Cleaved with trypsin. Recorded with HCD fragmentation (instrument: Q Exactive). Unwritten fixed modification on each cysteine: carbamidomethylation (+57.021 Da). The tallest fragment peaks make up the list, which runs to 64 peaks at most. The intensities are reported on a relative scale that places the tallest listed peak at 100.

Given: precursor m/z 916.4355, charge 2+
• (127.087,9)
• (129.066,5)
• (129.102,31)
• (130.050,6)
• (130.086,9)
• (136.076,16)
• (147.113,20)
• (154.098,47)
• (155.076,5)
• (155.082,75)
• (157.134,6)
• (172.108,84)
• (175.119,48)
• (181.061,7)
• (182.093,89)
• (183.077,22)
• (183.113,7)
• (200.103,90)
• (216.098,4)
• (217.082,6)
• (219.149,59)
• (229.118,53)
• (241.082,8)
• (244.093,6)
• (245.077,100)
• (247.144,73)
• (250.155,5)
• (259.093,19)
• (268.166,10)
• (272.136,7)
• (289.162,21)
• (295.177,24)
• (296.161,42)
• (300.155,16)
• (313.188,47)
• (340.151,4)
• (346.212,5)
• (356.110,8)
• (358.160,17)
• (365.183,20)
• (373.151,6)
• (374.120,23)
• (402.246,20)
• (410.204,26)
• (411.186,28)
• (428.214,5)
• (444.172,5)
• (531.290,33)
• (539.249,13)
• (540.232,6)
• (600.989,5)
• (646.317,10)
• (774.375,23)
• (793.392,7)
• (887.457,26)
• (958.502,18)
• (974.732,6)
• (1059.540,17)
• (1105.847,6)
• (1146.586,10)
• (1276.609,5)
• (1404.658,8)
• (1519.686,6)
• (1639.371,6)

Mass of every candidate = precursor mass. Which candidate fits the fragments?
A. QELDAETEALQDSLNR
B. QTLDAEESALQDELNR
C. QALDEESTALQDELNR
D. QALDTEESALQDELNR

C (QALDEESTALQDELNR). Matched b and y ions by option: 4 for A, 8 for B, 15 for C and 13 for D.

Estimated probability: 99%
Peak assignments: 172.11 a2 | 175.12 y1 | 182.09 b2-H2O | 183.08 b2-NH3 | 200.10 b2 | 216.10 int(QD-CO) | 217.08 int(ES) | 229.12 int(LD) | 241.08 int(EE-H2O) | 244.09 int(QD) | 245.08 int(DE) | 259.09 int(EE) | 272.14 y2-NH3 | 289.16 y2 | 295.18 b3-H2O | 296.16 b3-NH3 | 300.16 int(ALD) | 313.19 b3 | 340.15 int(LDE-H2O) | 356.11 int(DEE-H2O) | 358.16 int(LDE) | 374.12 int(DEE) | 402.25 y3 | 410.20 b4-H2O | 411.19 b4-NH3 | 428.21 b4 | 531.29 y4 | 539.25 b5-H2O | 540.23 b5-NH3 | 646.32 y5 | 774.38 y6 | 887.46 y7 | 958.50 y8 | 1059.54 y9 | 1146.59 y10 | 1404.66 y12 | 1519.69 y13